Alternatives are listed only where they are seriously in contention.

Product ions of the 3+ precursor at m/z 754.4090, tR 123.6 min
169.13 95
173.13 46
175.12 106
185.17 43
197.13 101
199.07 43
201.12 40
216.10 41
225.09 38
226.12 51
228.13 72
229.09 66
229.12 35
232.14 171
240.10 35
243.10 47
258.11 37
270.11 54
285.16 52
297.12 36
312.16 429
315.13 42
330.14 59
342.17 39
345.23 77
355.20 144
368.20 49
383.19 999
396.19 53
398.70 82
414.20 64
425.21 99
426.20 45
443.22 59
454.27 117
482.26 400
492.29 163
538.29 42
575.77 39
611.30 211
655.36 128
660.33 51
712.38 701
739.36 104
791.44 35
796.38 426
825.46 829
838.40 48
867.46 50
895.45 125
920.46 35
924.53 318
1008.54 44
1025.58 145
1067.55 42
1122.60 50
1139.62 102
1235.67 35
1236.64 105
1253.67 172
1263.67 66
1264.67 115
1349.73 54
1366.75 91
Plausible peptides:
1) (+26)-LGDAVEQGVINNTVLGYFIGR	90%
Calculated monoisotopic mass: 2260.1852 Da
Error: +8.8 ppm
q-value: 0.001
Protein match: Glycine--tRNA ligase (GARS1, P41250)
Taxon: Homo sapiens
Stretches of unproven order: L1-G2
Peak identities:
m/z 169.13: a2
m/z 173.13: TV-CO internal
m/z 175.12: y1
m/z 197.13: b2
m/z 201.12: TV internal
m/z 216.10: NT internal
m/z 228.13: IN internal
m/z 229.09: NN internal
m/z 229.12: VE internal
m/z 232.14: y2
m/z 240.10: EQ-H2O internal
m/z 258.11: EQ internal
m/z 285.16: QGV internal
m/z 297.12: EQG-H2O internal
m/z 312.16: b3
m/z 315.13: EQG internal
m/z 330.14: NNT internal
m/z 345.23: y3
m/z 355.20: a4
m/z 383.19: b4
m/z 414.20: VEQG internal
m/z 454.27: a5
m/z 482.26: b5
m/z 492.29: y4
m/z 611.30: b6
m/z 655.36: y5
m/z 712.38: y6
m/z 739.36: b7
m/z 796.38: b8
m/z 825.46: y7
m/z 867.46: a9
m/z 895.45: b9
m/z 924.53: y8
m/z 1008.54: b10
m/z 1025.58: y9
m/z 1139.62: y10
m/z 1253.67: y11
m/z 1349.73: y12-NH3
m/z 1366.75: y12

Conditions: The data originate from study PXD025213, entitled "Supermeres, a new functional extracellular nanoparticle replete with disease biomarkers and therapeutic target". Species: Homo sapiens. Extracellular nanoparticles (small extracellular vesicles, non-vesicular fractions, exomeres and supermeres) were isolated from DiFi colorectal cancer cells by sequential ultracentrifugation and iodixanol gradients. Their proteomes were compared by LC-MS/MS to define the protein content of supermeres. Cleavage enzyme: trypsin. Fragmentation by HCD; spectra measured on Q Exactive Plus.